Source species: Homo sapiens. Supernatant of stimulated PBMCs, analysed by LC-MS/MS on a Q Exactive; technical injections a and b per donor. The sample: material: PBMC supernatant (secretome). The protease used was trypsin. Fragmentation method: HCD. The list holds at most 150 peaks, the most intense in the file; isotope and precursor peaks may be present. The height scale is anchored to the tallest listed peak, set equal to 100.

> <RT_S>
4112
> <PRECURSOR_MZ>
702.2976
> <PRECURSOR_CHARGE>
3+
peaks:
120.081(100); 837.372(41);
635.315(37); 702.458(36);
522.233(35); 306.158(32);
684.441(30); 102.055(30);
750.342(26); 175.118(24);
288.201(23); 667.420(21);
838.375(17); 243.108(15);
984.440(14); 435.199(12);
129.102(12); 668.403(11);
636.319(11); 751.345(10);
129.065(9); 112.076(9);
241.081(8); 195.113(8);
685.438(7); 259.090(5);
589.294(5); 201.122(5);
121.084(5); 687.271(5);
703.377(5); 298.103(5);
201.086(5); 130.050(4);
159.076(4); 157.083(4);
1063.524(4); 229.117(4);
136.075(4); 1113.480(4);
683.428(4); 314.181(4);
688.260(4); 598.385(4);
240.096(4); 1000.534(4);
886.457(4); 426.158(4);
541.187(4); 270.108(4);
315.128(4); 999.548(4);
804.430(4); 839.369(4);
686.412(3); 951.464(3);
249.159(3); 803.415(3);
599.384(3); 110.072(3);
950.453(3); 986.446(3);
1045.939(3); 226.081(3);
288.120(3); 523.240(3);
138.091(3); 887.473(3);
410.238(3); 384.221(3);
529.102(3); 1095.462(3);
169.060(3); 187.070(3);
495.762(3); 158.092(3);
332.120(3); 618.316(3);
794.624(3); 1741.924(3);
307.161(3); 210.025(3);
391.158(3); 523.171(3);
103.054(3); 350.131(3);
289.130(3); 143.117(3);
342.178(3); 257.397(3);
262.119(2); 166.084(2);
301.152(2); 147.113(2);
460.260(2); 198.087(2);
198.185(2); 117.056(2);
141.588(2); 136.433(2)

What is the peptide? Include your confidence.
1) EGEQNFSAEEFSDISEMR (99%)

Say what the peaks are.
175.12 → y1+
306.16 → y2+
435.20 → y3+
522.23 → y4+
635.32 → y5+
750.34 → y6+
837.37 → y7+
984.44 → y8+
1113.48 → y9+
187.07 → b2+
158.09 → y1-NH3+
289.13 → y2-NH3+
1095.46 → y9-H2O+
169.06 → b2-H2O+
298.10 → b3-H2O+
426.16 → b4-H2O+
541.19 → b5-NH3+
687.27 → b6-H2O+
688.26 → b6-NH3+
102.06 → a1+
159.08 → a2+
288.12 → a3+
201.09 → internal AE
201.12 → internal IS
229.12 → internal DI
241.08 → internal EE-H2O
243.11 → internal QN
259.09 → internal EE
262.12 → internal NF
315.13 → internal GEQ
332.12 → internal FSD-H2O
350.13 → internal FSD
120.08 → Imm-F
121.08 → Imm-F isotope
307.16 → y2+ isotope
523.24 → y4+ isotope
636.32 → y5+ isotope
751.35 → y6+ isotope
838.38 → y7+ isotope

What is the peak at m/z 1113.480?
m/z 1113.480: y9+, the last 9 residues (EFSDISEMR), charge 1+.